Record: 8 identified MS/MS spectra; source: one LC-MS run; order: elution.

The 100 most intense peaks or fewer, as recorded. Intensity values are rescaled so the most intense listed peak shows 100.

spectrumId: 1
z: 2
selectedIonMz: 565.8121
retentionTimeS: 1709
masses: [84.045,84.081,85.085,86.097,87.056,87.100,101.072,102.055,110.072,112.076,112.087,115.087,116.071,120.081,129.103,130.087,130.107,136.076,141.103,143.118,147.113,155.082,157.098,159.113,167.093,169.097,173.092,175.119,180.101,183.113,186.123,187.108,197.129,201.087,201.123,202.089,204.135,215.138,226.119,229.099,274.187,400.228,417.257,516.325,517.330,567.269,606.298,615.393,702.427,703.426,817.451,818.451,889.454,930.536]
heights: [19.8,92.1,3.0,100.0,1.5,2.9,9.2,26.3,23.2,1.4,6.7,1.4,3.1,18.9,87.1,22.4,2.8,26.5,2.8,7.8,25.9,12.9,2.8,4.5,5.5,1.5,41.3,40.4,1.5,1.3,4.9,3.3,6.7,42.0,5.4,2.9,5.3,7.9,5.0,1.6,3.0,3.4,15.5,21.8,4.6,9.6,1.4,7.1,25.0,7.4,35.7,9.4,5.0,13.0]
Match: AEIDSVVGGKR
Estimated confidence: 99%
Alternative assignments: none found
Calculated mass: 1129.6091 Da
Precursor error: +0.5 ppm
Cleavages seen: 7 of 10
Peaks accounted for:
imm E-H2O	84.045
imm K-NH3	84.081
imm K-NH3 iso1	85.085
imm L/I	86.097
imm L/I iso1	87.100
imm E	102.055
imm R-NH3	112.087
internal VG-CO	129.103
internal VG-CO iso1	130.107
internal VG	157.098
internal SV-CO	159.113
internal SV-H2O	169.097
a2	173.092
y1	175.119
internal GK	186.123
internal SV	187.108
b2	201.087
b2 iso1	202.089
y4-NH3	400.228
y4	417.257
y5	516.325
y5 iso1	517.330
y6	615.393
y7	702.427
y7 iso1	703.426
y8	817.451
y8 iso1	818.451
y9	930.536

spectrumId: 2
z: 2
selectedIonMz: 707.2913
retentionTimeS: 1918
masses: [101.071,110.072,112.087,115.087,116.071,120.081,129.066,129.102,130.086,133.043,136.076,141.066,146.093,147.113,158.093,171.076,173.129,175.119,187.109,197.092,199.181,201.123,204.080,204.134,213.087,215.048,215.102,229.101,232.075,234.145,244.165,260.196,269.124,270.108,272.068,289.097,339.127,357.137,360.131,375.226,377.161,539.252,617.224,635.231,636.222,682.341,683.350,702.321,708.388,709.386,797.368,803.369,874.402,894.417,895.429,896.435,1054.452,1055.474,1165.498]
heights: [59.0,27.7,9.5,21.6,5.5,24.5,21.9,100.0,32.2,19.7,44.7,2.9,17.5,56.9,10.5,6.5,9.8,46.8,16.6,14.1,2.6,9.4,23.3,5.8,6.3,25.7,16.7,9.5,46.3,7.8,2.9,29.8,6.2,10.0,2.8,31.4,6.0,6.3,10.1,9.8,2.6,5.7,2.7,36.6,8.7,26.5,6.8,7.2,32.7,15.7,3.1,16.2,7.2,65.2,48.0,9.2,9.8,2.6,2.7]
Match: AC(cam)QC(cam)PDGSYDLK
Estimated confidence: 99%
Alternative assignments: none found
Calculated mass: 1412.5701 Da
Precursor error: -1.4 ppm
Cleavages seen: 8 of 11
Peaks accounted for:
imm Q	101.071
y1-H2O	129.102
y1-NH3	130.086
imm C(cam)	133.043
imm Y	136.076
y1	147.113
a2	204.080
b2	232.075
y2	260.196
internal PDG	270.108
b3	360.131
y3	375.226
b5	617.224
internal PDGSYD	635.231
y6	682.341
y6 iso1	683.350
y7	797.368
y8	894.417
y9	1054.452

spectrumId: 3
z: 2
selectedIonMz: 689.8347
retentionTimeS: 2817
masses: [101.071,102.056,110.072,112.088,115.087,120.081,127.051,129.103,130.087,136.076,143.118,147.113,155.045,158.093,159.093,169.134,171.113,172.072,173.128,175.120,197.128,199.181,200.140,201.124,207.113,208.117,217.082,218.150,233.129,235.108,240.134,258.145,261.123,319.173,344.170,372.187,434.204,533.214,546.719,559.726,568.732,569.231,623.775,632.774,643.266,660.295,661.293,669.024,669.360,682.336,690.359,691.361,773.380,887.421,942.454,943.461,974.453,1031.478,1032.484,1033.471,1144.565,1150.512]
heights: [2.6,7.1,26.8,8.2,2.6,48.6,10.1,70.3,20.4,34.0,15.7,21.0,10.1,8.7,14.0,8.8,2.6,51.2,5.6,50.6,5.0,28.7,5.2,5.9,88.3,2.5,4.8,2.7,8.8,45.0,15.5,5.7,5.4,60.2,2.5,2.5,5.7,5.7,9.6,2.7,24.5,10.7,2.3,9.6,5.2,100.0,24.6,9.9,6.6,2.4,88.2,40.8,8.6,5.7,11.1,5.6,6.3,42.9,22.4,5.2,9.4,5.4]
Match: SFLGSNIPEDGSR
Estimated confidence: 99%
Alternative assignments: none found
Calculated mass: 1377.6525 Da
Precursor error: +1.7 ppm
Cleavages seen: 9 of 12
Peaks accounted for:
imm E	102.056
imm R-NH3	112.088
imm F	120.081
internal LG-CO	143.118
y1-NH3	158.093
internal LG	171.113
y1	175.120
a2	207.113
a2 iso1	208.117
b2	235.108
internal LGS-H2O	240.134
internal LGS	258.145
y3	319.173
internal LGSN	372.187
y4	434.204
y6-NH3	643.266
y6	660.295
y6 iso1	661.293
y7	773.380
y8	887.421
y9	974.453
y10	1031.478
y10 iso1	1032.484
y11	1144.565

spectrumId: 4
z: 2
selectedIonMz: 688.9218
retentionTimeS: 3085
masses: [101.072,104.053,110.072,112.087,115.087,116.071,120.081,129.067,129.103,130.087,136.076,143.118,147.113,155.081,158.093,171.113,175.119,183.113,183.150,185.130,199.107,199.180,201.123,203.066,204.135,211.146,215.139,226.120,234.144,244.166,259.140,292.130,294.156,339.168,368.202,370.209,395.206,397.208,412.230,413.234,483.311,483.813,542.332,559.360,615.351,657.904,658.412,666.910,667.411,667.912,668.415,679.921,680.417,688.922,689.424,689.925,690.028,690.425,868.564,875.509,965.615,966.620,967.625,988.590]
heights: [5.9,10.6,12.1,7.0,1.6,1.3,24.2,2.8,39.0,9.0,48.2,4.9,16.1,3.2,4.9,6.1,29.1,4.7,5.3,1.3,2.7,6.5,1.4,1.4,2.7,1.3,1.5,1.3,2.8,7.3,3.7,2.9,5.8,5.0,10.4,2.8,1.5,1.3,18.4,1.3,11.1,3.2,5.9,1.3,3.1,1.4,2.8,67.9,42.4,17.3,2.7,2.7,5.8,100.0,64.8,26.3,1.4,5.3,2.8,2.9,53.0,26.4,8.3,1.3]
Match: TPGRPPIVGILTR
Estimated confidence: 99%
Alternative assignments: none found
Calculated mass: 1375.8300 Da
Precursor error: -0.7 ppm
Cleavages seen: 8 of 12
Peaks accounted for:
imm R-NH3	112.087
y1-NH3	158.093
a2	171.113
y1	175.119
b2	199.107
y2-NH3	259.140
b4-NH3	395.206
b4	412.230
b4 iso1	413.234
y9(2+)	483.311
y9(2+) iso1	483.813
y5-NH3	542.332
y5	559.360
y6	658.412
precursor-H2O(2+)	679.921
precursor-NH3(2+)	680.417
precursor(2+)	688.922
precursor(2+) iso1	689.424
precursor(2+) iso2	689.925
precursor(2+) iso3	690.425
y8	868.564
b9	875.509
y9	965.615
y9 iso1	966.620
y9 iso2	967.625
b10	988.590

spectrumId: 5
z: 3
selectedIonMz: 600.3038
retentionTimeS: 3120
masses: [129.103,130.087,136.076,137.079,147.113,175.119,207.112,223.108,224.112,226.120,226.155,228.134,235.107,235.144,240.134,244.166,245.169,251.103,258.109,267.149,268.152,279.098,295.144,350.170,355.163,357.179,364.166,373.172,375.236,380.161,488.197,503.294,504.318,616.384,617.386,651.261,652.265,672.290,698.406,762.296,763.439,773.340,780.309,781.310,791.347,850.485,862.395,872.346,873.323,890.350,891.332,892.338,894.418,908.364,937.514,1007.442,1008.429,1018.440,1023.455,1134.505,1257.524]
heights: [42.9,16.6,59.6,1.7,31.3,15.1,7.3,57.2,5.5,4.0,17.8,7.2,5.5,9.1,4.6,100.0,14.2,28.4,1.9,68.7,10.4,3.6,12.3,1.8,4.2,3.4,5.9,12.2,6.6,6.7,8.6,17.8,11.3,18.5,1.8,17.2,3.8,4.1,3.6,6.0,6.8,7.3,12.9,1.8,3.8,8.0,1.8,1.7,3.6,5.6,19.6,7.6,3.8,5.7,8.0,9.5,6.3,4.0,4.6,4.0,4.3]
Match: TREESSTASSFLQSIR
Estimated confidence: 90%
Alternative assignments: none found
Calculated mass: 1797.8857 Da
Precursor error: +2.1 ppm
Cleavages seen: 8 of 15
Peaks accounted for:
y1	175.119
y3	375.236
y4	503.294
y5	616.384
y5 iso1	617.386
b6-H2O	672.290
y6	763.439
b7-H2O	773.340
b7	791.347
y7	850.485
b8	862.395
y8	937.514
b10-H2O	1018.440

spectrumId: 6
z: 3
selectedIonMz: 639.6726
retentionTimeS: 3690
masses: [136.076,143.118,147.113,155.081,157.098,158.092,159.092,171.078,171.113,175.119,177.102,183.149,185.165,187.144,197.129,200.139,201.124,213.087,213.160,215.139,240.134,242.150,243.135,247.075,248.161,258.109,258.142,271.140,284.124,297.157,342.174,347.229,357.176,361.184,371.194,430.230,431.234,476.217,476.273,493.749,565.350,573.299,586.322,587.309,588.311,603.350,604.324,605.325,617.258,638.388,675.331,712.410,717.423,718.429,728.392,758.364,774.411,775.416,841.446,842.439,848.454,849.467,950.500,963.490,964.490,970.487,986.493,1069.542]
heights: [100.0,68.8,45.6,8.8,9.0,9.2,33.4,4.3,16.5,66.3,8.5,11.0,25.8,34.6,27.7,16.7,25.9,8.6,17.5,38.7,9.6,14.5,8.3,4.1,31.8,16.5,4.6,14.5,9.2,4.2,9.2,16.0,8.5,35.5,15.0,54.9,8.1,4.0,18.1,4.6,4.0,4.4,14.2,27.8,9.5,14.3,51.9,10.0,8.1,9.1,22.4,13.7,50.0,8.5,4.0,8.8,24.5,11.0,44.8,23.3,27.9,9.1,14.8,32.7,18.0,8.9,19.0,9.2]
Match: VGNAKLEEIDMLQEVTK
Estimated confidence: 99%
Alternative assignments: none found
Calculated mass: 1915.9925 Da
Precursor error: +1.8 ppm
Cleavages seen: 13 of 16
Peaks accounted for:
y1	147.113
b2	157.098
y2	248.161
b3	271.140
b4	342.174
y3	347.229
internal QEV	357.176
internal LQE	371.194
y4	476.273
b6-H2O	565.350
y5-H2O	586.322
y5-NH3	587.309
y5-NH3 iso1	588.311
y5	604.324
y5 iso1	605.325
b7	712.410
y6	717.423
y6 iso1	718.429
b8	841.446
y7	848.454
y8	963.490
y8 iso1	964.490
b10	1069.542

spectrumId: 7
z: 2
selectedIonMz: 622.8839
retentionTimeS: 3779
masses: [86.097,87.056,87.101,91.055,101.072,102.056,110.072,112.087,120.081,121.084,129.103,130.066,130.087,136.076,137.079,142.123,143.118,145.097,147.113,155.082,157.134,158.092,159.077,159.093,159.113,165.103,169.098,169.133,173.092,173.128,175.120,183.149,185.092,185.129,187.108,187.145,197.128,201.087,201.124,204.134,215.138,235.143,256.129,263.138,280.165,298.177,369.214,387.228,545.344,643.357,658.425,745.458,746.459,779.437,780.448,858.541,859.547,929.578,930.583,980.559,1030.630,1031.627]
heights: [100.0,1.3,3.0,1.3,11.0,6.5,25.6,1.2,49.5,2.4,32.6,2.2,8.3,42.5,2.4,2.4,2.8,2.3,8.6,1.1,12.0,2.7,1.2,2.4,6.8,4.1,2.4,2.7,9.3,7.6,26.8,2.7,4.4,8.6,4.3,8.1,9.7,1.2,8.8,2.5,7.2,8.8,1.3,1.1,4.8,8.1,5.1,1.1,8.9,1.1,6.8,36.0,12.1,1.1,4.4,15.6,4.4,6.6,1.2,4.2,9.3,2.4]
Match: LTTAISLSVIAR
Estimated confidence: 99%
Alternative assignments: none found
Calculated mass: 1243.7500 Da
Precursor error: +2.6 ppm
Cleavages seen: 7 of 11
Peaks accounted for:
imm L/I	86.097
imm L/I iso1	87.101
imm R-NH3	112.087
internal TA-CO	145.097
internal TA-H2O	155.082
internal AI-CO	157.134
y1-NH3	158.092
internal SV-CO	159.113
internal SV-H2O	169.098
internal TA	173.092
internal IS-CO	173.128
y1	175.120
internal AI	185.129
internal SV	187.108
a2	187.145
b2-H2O	197.128
internal IS	201.124
b2	215.138
b3-H2O	298.177
b4-H2O	369.214
b4	387.228
y5	545.344
y6	658.425
y7	745.458
y7 iso1	746.459
y8	858.541
y8 iso1	859.547
y9	929.578
y9 iso1	930.583
y10	1030.630
y10 iso1	1031.627

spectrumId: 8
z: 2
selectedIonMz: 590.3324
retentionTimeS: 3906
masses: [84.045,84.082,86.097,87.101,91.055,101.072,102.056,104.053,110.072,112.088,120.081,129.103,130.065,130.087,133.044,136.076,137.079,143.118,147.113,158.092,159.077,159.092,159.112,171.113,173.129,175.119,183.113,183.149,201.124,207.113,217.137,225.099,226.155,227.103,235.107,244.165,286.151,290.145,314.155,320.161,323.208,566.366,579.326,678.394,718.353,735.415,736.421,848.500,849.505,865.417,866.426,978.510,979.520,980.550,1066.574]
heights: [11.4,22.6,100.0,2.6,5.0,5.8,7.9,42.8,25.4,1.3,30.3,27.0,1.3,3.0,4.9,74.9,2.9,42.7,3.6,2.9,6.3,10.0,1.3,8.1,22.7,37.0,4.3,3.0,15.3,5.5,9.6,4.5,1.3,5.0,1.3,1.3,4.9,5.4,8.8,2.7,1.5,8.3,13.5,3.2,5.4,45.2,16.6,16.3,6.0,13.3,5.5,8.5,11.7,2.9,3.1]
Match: LSMLGVYLQR
Estimated confidence: 99%
Alternative assignments: none found
Calculated mass: 1178.6482 Da
Precursor error: +1.8 ppm
Cleavages seen: 7 of 9
Peaks accounted for:
imm Q-NH3	84.045
imm L/I	86.097
imm L/I iso1	87.101
imm Q	101.072
imm M	104.053
imm R-NH3	112.088
imm Y	136.076
imm Y iso1	137.079
internal LG-CO	143.118
y1-NH3	158.092
internal LG	171.113
a2	173.129
y1	175.119
b2-H2O	183.113
b2	201.124
y2-NH3	286.151
b3-H2O	314.155
internal GVY	320.161
y4	579.326
y5	678.394
y6	735.415
y6 iso1	736.421
y7	848.500
y7 iso1	849.505
y9	1066.574

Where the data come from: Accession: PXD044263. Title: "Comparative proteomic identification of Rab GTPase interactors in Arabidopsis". Origin (species): Arabidopsis thaliana. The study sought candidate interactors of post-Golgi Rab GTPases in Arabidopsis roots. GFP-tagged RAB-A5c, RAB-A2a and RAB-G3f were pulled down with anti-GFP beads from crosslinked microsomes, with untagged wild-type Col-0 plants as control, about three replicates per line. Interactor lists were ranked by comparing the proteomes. Liquid-grown seedling roots treated with NAA; DTSSP crosslinking, microsome solubilisation in CHAPS, anti-GFP magnetic bead co-IP; short SDS-PAGE, in-gel trypsin digestion; C18 nanoLC 60 min gradient, Q Exactive HF, top-12 HCD. Recorded for this sample: strain: Col-0; material: roots; treatment: naphthyl acetic acid; dose: 5 µM; time: 3 days after treatment (17 days growth); medium: 0.3x Murashige and Skoog, 1% sucrose, liquid; extract: anti-GFP co-immunoprecipitation of crosslinked microsomes. Proteins were cut into peptides with trypsin.